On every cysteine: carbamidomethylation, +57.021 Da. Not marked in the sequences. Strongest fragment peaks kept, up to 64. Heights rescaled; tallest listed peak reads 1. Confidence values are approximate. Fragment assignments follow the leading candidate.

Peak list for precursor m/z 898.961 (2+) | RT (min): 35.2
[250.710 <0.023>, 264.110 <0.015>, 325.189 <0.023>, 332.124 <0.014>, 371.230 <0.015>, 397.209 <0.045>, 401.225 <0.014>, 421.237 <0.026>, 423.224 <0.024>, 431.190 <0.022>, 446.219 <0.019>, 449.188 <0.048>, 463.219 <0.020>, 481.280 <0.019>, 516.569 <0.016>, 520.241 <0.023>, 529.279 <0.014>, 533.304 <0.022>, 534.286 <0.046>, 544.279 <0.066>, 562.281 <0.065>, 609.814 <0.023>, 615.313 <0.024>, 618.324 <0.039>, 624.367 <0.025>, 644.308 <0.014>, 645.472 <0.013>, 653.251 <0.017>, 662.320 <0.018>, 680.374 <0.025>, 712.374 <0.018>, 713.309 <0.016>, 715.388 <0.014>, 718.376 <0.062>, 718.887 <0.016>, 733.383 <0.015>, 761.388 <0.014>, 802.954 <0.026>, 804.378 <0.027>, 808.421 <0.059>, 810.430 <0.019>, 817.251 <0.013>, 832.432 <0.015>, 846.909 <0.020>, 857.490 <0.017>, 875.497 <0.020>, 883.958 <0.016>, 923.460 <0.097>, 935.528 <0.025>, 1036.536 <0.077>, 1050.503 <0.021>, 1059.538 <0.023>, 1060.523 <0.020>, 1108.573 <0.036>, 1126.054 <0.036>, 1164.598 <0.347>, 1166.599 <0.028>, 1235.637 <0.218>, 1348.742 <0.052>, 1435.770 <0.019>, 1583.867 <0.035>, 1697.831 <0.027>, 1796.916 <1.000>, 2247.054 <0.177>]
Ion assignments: y4 = 533.304 | y5 = 680.374 | y7 = 808.421 | y8 = 923.460 | y9 = 1036.536 | y11 = 1164.598 | y12 = 1235.637 | y12²⁺ = 618.324 | y13 = 1348.742 | y14 = 1435.770 | y14²⁺ = 718.376 | y16 = 1697.831 | b5 = 562.281 | b8 = 761.388 | b11 = 1060.523 | y12-NH3²⁺ = 609.814 | b4-H2O = 431.190 | b5-H2O = 544.279 | b6-H2O = 615.313 | a8 = 733.383 | precursor = 1796.916 | int DFSL = 463.219
Peptide call: VDFSLAGALN[Deamidated]AGFKETR
Posterior probability: 0.99
Alternative assignments: none in contention
Modified residues: deamidation on N10
Formula: C80H125N21O26
Matched intensity: 68%
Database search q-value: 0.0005
Protein's organism: Homo sapiens
Order taken from the database: D2-F3, G7-A8, K14-R17

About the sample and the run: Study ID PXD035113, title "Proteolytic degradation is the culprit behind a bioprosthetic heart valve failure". The sample was sourced from Homo sapiens. For digestion, trypsin was used. For these measurements the instrument was maXis.